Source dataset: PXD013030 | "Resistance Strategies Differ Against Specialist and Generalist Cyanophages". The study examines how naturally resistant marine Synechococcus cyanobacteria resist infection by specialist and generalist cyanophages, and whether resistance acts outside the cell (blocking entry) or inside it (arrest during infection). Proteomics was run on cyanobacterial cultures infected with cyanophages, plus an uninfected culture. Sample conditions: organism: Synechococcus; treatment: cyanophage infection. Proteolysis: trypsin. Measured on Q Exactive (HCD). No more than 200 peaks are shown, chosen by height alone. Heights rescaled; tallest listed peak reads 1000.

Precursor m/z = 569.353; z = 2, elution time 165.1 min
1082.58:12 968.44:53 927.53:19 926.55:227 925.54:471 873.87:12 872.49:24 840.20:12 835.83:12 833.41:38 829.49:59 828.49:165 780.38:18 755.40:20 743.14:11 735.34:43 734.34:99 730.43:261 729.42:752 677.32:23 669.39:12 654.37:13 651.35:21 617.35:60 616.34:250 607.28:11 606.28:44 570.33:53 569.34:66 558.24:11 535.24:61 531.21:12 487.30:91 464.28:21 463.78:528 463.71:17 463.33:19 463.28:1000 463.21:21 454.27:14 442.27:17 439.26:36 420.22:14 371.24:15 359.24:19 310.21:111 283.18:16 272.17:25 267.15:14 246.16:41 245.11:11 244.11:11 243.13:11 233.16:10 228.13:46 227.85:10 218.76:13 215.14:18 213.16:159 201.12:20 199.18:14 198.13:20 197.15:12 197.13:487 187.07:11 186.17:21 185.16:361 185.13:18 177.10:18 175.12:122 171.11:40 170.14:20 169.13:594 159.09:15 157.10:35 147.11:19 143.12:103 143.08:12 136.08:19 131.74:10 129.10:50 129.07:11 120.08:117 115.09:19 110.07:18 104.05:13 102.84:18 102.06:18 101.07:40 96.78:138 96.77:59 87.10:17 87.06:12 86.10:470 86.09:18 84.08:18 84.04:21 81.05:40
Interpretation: LVPVLEQIAR - 99%
Chemical formula: C52H92N14O14
Calculated mass: 1136.6917 Da
Matched intensity: 78%
Termini: one end was not made by the enzyme
What each peak is: immonium E-H2O at 84.04; immonium L/I at 86.10; immonium L/I M+1 at 87.10; immonium Q at 101.07; immonium E at 102.06; internal-VP-CO at 169.13; internal-VP-CO M+1 at 170.14; y1+ at 175.12; internal-IA at 185.13; a2+ at 185.16; a2+ M+1 at 186.17; internal-VP at 197.13; internal-VP M+1 at 198.13; b2+ at 213.16; internal-LE-CO at 215.14; internal-LE at 243.13; y2+ at 246.16; b3+ at 310.21; y3+ at 359.24; internal-PVLE at 439.26; y8-H2O++ at 454.27; y8++ at 463.28; y8++ M+1 at 463.78; y8++ M+2 at 464.28; y4+ at 487.30; y5+ at 616.34; y5+ M+1 at 617.35; y6+ at 729.42; y6+ M+1 at 730.43; y7+ at 828.49; y7+ M+1 at 829.49; y8+ at 925.54; y8+ M+1 at 926.55